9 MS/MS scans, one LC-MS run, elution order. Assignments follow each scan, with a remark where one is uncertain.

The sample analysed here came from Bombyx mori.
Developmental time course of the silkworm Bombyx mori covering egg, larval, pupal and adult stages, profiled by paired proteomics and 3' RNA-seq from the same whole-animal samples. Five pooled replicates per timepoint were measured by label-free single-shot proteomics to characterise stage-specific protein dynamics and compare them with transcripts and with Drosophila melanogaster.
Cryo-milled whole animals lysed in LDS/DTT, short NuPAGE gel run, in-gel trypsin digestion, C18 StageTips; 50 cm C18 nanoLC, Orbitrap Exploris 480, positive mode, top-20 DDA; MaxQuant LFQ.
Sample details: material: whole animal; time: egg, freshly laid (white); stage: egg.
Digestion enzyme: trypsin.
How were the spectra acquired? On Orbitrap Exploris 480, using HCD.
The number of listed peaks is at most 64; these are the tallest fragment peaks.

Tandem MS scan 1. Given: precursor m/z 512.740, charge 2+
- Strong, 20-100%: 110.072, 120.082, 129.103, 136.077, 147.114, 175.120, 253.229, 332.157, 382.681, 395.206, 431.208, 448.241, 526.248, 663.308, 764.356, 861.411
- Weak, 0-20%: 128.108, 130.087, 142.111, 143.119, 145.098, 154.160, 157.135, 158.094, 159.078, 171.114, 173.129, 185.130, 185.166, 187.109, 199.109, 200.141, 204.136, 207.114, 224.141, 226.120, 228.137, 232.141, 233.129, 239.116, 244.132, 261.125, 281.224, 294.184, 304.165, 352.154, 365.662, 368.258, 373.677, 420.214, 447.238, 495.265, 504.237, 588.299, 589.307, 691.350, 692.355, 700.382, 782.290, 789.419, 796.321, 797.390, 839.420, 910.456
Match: YPTHMYGR
Certainty: 0.99
Explained intensity: 52%; Precursor neutral mass: 1023.465 Da
Fragment annotation: 136.08 immonium Y, 764.36 y6, 526.25 y4, 332.16 y5^2+, 663.31 y5, 110.07 immonium H, 431.21 y7^2+, 175.12 y1, 395.21 y3, 861.41 y7, 382.68 y6^2+, 233.13 a2, 232.14 y2, 171.11 internal PT-CO, 261.13 b2, 239.12 internal TH, 199.11 internal PT, 158.09 y1-NH3, 373.68 y6-H2O^2+

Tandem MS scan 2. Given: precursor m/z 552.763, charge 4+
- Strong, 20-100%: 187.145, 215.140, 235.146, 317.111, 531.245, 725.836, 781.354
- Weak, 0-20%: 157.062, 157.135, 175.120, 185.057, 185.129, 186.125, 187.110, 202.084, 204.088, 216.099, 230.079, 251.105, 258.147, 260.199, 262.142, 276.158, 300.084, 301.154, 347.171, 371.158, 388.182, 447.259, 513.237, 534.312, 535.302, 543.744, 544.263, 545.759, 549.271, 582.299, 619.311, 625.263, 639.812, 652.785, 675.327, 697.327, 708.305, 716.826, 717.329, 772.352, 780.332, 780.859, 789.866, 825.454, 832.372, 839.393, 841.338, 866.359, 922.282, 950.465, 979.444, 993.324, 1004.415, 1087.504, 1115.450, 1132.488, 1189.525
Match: TLSNDVQGDDGRPAYGDGKDK
Certainty: 0.99
Explained intensity: 59%; Precursor neutral mass: 2207.023 Da
Fragment annotation: 187.15 a2, 725.84 y14^2+, 317.11 internal SND, 781.35 y15-NH3^2+, 531.25 b5, 215.14 b2, 447.26 y4, 202.08 internal SN, 262.14 y2, 582.30 y11^2+, 789.87 y15^2+, 639.81 y12^2+, 717.33 y14-NH3^2+, 187.11 y3-NH3^2+, 619.31 y6, 950.47 y9, 230.08 internal ND, 716.83 y14-H2O^2+, 513.24 b5-H2O, 780.86 y15-H2O^2+, 186.13 internal GK, 697.33 y13^2+, 839.39 y16^2+, 301.15 y6-H2O^2+

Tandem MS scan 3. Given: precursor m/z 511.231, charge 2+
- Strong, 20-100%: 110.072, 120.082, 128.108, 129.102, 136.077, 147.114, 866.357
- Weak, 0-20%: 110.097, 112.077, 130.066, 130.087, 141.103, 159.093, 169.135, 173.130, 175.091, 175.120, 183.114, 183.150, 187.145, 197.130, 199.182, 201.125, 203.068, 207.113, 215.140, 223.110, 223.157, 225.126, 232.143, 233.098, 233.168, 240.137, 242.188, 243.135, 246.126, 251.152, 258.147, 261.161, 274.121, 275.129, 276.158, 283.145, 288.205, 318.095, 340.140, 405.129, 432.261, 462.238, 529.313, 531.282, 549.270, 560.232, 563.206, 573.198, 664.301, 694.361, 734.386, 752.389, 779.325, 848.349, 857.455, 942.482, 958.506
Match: [Acetyl]-LSDDSWEK
Certainty: 0.85
Explained intensity: 51%; Organism: Bombyx mori; Precursor neutral mass: 1020.447 Da
Fragment annotation: 128.11 a1, 129.10 y1-H2O, 866.36 y7, 147.11 y1, 159.09 immonium W, 130.09 y1-NH3, 215.14 a2, 779.33 y6, 276.16 y2, 258.15 y2-H2O, 549.27 y4, 664.30 y5, 243.14 b2, 462.24 y3, 225.13 b2-H2O, 318.10 internal SDD, 405.13 internal SDDS, 274.12 internal SW, 203.07 internal SD, 246.13 internal SW-CO, 848.35 y7-H2O

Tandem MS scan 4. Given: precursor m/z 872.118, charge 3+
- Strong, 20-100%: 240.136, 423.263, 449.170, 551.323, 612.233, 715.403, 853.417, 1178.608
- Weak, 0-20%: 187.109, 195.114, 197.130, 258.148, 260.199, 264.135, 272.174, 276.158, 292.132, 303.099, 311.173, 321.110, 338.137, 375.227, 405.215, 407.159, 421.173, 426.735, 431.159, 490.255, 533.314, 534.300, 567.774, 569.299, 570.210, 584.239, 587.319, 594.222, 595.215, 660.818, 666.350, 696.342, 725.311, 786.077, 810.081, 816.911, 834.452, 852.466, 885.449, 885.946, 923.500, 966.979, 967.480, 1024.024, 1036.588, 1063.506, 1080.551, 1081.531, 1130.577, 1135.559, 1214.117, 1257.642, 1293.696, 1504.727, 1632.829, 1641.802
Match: VSAPVNLYHSHDAWLAHPKDVEK selected as M+1
Certainty: 0.99
Explained intensity: 38%; Organism: Bombyx mori; Precursor neutral mass: 2613.332 Da (M+1 peak)
Fragment annotation: 715.40 y6, 240.14 b3-H2O, 1178.61 y20^2+, 311.17 internal PVN, 187.11 b2, 923.50 y8, 852.47 y7, 967.48 y16^2+ isotope, 786.08 y20^3+, 375.23 y3, 1036.59 y9, 1080.55 y18^2+, 885.95 y15^2+ isotope, 258.15 b3, 966.98 y16^2+, 1293.70 y11, 569.30 internal PKDVE, 885.45 y15^2+, 490.26 y4, 660.82 b12^2+, 1257.64 y22^2+, 587.32 internal PVNLY, 834.45 y7-H2O, 276.16 y2, 696.34 b13^2+, 816.91 y14^2+, 1214.12 y21^2+, 426.74 y7^2+, 1632.83 y14

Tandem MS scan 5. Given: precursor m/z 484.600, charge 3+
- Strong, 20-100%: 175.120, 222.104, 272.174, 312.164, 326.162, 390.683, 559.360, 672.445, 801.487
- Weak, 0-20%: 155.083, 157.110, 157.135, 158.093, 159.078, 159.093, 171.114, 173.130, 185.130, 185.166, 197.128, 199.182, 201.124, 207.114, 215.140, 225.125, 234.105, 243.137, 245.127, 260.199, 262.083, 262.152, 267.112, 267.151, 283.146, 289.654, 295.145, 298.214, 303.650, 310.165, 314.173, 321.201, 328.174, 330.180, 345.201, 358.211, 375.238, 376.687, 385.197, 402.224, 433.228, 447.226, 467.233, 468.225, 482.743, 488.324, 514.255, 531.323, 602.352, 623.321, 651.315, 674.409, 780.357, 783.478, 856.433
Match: RGNWHELAILSR
Certainty: 0.90
Explained intensity: 58%; Precursor neutral mass: 1450.778 Da
Fragment annotation: 559.36 y5, 390.68 b6^2+, 672.45 y6, 326.16 b5^2+, 801.49 y7, 175.12 y1, 488.32 y4, 514.26 b4, 651.32 b5, 375.24 y3, 159.09 immonium W, 157.14 internal LA-CO, 447.23 b7^2+, 245.13 y2-NH3, 173.13 internal LS-CO, 185.13 internal LA, 482.74 b8^2+, 358.21 y3-NH3, 328.17 b3, 158.09 y1-NH3, 262.15 y2, 780.36 b6, 783.48 y7-H2O, 201.12 internal LS, 310.17 b3-H2O, 623.32 a5, 215.14 internal EL-CO, 267.11 internal HE, 314.17 internal ELA, 298.21 internal LAI, 157.11 y1-H2O, 225.13 internal EL-H2O, 243.14 internal EL

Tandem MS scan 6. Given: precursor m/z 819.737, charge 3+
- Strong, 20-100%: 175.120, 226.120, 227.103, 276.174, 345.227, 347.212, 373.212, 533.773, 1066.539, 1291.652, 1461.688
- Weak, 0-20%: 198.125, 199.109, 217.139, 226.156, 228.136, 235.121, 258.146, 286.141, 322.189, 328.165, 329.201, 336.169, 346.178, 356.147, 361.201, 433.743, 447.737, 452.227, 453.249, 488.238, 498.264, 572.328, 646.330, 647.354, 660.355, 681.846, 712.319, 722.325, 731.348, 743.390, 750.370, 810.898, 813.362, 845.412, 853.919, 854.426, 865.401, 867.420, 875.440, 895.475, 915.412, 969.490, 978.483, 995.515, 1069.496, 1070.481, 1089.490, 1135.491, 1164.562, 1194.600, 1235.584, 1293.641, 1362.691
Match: KPTFWPHTPEEQLDYVDPEK selected as M+1
Certainty: 0.99
Explained intensity: 30%; Organism: Bombyx mori; Precursor neutral mass: 2456.189 Da (M+1 peak)
Fragment annotation: 373.21 y3, 1461.69 y12, 226.16 b2, 488.24 y4, 750.37 y6, 995.52 b8, 865.40 y7, 978.48 y8, 660.36 b5, 731.35 y12^2+, 854.43 b14^2+ isotope, 1235.58 y10, 258.15 y2-H2O, 447.74 b7^2+, 845.41 b14-NH3^2+, 356.15 internal PEE, 712.32 internal PEEQLD, 346.18 internal PTF, 498.26 b8^2+, 328.17 internal PTF-H2O, 1164.56 y19^2+, 336.17 internal PHT, 853.92 b14^2+

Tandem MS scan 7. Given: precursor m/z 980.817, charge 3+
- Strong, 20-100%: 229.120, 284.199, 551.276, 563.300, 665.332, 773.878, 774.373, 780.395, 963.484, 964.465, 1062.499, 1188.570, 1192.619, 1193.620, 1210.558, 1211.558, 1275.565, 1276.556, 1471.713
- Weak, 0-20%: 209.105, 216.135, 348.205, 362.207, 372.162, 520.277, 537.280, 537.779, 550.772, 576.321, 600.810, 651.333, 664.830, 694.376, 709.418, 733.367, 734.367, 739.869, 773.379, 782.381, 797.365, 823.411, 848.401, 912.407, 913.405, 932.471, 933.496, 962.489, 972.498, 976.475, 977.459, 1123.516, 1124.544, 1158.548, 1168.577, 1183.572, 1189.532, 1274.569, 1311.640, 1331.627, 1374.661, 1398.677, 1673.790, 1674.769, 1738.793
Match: VEPLHPDQDQTLVHYSVW[Oxidation]PYSASQK
Certainty: 0.40
Precursor neutral mass: 2939.429 Da
Fragment annotation: 780.40 y7, 964.47 y8-H2O, 665.33 y6-H2O, 229.12 b2, 576.32 b5, 1331.63 y11, 362.21 y3, 520.28 y5, 1168.58 y10

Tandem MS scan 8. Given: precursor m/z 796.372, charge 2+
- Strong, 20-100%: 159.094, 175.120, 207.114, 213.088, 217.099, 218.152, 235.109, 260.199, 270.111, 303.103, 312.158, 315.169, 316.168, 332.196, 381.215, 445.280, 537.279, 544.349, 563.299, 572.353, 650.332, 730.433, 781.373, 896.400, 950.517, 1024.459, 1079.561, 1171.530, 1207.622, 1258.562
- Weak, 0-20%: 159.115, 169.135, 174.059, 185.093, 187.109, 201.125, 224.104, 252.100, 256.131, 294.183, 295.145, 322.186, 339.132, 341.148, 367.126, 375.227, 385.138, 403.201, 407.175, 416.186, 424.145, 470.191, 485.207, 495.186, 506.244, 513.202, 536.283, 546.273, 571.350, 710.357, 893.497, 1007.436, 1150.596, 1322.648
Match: N[Deamidated]GPDGAEGYWVINAK
Certainty: 0.90
Explained intensity: 35%; Organism: Bombyx mori; Precursor neutral mass: 1590.729 Da
Fragment annotation: 332.20 y3, 445.28 y4, 950.52 y8, 270.11 b3, 1079.56 y9, 218.15 y2, 730.43 y6, 544.35 y5, 159.09 immonium W, 1207.62 y11, 315.17 y3-NH3, 341.15 internal PDGA, 385.14 b4, 407.18 internal GYW, 367.13 b4-H2O, 252.10 b3-H2O, 1322.65 y12, 1150.60 y10, 506.24 internal GYWV, 201.13 y2-NH3, 893.50 y7, 495.19 b6-H2O, 710.36 y13^2+, 470.19 internal PDGAE, 513.20 b6

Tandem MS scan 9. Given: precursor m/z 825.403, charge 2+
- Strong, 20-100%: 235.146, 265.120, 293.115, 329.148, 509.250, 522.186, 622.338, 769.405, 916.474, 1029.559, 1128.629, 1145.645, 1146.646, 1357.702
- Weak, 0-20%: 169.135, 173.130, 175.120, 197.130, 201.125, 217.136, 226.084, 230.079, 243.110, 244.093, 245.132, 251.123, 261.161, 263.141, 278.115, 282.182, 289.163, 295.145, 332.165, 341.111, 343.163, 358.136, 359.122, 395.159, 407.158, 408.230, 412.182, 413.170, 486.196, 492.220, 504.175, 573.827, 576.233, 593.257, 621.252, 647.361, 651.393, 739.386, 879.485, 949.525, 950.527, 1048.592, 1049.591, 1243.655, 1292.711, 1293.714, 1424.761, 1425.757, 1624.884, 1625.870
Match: no reliable match
Precursor neutral mass: 1648.791 Da